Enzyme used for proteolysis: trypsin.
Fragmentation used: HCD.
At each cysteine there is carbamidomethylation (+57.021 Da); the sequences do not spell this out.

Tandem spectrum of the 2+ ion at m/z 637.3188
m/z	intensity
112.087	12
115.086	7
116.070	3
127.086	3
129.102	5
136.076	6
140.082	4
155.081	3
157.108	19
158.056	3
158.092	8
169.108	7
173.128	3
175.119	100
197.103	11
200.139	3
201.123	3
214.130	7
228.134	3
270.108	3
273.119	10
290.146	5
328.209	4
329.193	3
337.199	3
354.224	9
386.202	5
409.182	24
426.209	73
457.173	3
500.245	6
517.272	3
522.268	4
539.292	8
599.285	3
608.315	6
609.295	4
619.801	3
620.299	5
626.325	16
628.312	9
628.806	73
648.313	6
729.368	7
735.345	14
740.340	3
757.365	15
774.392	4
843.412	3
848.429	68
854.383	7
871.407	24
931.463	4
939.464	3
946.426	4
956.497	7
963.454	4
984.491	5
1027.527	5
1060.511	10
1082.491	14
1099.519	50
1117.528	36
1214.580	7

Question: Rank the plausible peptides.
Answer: RGPDLSMNLDR (prob. 99%)

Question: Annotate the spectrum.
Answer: {"y1 +R": 175.12, "y2 +D": 290.15, "y4 +NL": 517.27, "y5 +M": 648.31, "y6 +S": 735.35, "y7 +L": 848.43, "y8 +D": 963.45, "y9 +P": 1060.51, "y10 +G": 1117.53, "b2 +RG": 214.13, "b4 +PD": 426.21, "b5 +L": 539.29, "b6 +S": 626.33, "b7 +M": 757.37, "b8 +N": 871.41, "b9 +L": 984.49, "b10 +D": 1099.52, "y1-H2O": 157.11, "y1-NH3": 158.09, "y2-NH3": 273.12, "y3-NH3": 386.20, "y4-NH3": 500.25, "y8-NH3": 946.43, "b2-NH3": 197.10, "b4-NH3": 409.18, "b5-NH3": 522.27, "b6-H2O": 608.32, "b6-NH3": 609.30, "b7-NH3": 740.34, "b8-NH3": 854.38, "b10-NH3": 1082.49, "a7": 729.37, "a8": 843.41, "a9": 956.50, "parent-H2O^2": 628.31, "parent-NH3^2": 628.81, "GP-CO internal": 127.09, "GP internal": 155.08, "LS-CO internal": 173.13, "NL-CO internal": 200.14, "LS internal": 201.12, "NL internal": 228.13, "GPD internal": 270.11, "imm. R-NH3": 112.09}

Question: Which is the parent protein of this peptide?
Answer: Testis-specific serine kinase substrate (TSKS, Q9UJT2), residues 433 to 443.